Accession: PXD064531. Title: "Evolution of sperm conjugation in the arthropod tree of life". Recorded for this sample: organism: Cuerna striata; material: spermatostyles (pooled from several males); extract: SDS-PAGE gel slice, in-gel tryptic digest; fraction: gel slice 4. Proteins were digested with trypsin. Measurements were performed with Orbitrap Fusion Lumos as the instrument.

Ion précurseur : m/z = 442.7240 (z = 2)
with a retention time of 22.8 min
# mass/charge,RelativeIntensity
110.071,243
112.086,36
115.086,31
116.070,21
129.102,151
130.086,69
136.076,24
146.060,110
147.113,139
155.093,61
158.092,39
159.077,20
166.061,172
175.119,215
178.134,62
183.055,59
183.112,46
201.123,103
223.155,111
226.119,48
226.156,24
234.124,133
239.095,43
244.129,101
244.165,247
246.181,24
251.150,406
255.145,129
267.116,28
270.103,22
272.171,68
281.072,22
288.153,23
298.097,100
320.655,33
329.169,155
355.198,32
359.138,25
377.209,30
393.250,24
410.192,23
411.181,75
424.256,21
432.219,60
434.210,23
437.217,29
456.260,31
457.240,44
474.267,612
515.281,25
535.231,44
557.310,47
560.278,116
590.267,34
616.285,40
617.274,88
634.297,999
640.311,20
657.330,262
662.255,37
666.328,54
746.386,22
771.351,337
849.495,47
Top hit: LHC(cam)PTTR
Confidence in the match: 99%
Calculated mass: 883.4334 Da
Intensity explained: 53%
Bond coverage: 4 of 6
Source protein: Glutathione peroxidase (g.38256, A0A1B6FE11)
Location: 39-45
Measured neutral mass: 883.433 Da
Stretches of unproven order: P4-T6
What each peak is: 175.119 = y1 +R; 474.267 = y4 +PTT; 634.297 = y5 +C(cam); 771.351 = y6 +H; 251.150 = b2 +LH; 411.181 = b3 +C(cam); 158.092 = y1-NH3; 456.260 = y4-H2O; 457.240 = y4-NH3; 616.285 = y5-H2O; 617.274 = y5-NH3; 223.155 = a2; 434.210 = p-NH3 2+; 270.103 = int(HC(cam)-CO); 298.097 = int(HC(cam)); 359.138 = int(C(cam)PT); 110.071 = immonium H; 112.086 = immonium R-NH3